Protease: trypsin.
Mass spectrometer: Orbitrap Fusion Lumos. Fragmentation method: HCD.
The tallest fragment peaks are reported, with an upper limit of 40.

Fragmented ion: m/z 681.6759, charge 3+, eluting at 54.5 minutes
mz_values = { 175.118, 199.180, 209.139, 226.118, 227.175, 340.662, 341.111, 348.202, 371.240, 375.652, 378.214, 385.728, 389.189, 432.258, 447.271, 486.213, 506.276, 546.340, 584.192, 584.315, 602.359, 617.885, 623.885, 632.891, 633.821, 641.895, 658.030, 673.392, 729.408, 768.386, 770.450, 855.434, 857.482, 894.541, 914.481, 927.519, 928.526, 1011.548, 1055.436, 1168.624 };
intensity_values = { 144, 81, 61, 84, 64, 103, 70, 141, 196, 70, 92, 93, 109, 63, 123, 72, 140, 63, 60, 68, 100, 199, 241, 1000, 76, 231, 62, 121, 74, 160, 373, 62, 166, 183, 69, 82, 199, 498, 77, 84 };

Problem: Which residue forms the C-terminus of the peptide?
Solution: R, arginine.

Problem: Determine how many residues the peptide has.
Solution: 19 residues.

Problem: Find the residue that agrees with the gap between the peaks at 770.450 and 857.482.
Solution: The step is 87.032; serine (S) has residue mass 87.032 and matches it.

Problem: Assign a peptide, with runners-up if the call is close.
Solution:
1) MDRT(ph)PPPPTLSPAAVTVGR	0.99

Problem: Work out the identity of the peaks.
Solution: y8 (770.450) | y9 (857.482) | y1 (175.118) | y7 (673.392) | b7-H3PO4²⁺ (389.189) | b6-H3PO4²⁺ (340.662) | y6 (602.359) | y8²⁺ (385.728) | b9-H2O (1055.436) | b4-H3PO4 (486.213) | y4 (432.258) | b4 (584.192)

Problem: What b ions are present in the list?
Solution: b4.

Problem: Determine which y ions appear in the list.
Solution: y1, y4, y6, y7, y8 and y9.

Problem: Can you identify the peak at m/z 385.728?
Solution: m/z 385.728 is due to y8²⁺, that is, the last 8 residues (PAAVTVGR), charge 2+.

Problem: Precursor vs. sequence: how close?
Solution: Since the calculated m/z is 681.6746, the error works out to +1.9 ppm.